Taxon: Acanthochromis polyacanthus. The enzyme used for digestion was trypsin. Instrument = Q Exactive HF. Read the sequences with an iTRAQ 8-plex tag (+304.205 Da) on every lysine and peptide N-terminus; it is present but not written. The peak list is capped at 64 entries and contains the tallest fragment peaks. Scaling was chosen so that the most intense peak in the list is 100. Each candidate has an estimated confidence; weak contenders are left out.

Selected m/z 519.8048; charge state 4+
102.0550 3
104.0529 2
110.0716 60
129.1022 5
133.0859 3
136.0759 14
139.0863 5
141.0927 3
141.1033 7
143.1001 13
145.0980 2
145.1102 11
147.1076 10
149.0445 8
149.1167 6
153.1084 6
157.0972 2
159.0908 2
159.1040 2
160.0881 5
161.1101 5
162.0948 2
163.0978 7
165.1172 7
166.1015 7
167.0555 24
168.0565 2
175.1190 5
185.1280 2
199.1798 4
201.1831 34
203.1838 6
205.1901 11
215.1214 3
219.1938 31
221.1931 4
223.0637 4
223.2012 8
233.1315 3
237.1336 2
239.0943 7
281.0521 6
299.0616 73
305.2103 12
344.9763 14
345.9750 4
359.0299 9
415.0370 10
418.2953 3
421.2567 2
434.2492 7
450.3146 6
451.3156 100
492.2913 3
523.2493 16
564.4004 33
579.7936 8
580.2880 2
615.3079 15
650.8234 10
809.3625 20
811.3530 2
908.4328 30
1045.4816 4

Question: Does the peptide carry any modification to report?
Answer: No, none to report.

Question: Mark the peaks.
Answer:
y1 +K	451.3156
y2 +L	564.4004
b1 +E	434.2492
b4 +MED	809.3625
b5 +V	908.4328
b6 +H	1045.4816
b6²⁺	523.2493
b7²⁺ +L	579.7936
b8²⁺ +A	615.3079
b9²⁺ +A	650.8234
int. LA	185.1280
int. VH	237.1336
int. VHLA	421.2567
imm E	102.0550
imm M	104.0529
imm H	110.0716
whole tag	305.2103

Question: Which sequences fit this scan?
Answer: EMEDVHLAAVILK
Assignment confidence: high, 99%

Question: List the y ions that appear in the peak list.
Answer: y1 and y2.

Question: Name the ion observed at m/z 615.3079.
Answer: Assignment for m/z 615.3079: b8²⁺, i.e. the first 8 residues (EMEDVHLA), charge 2+.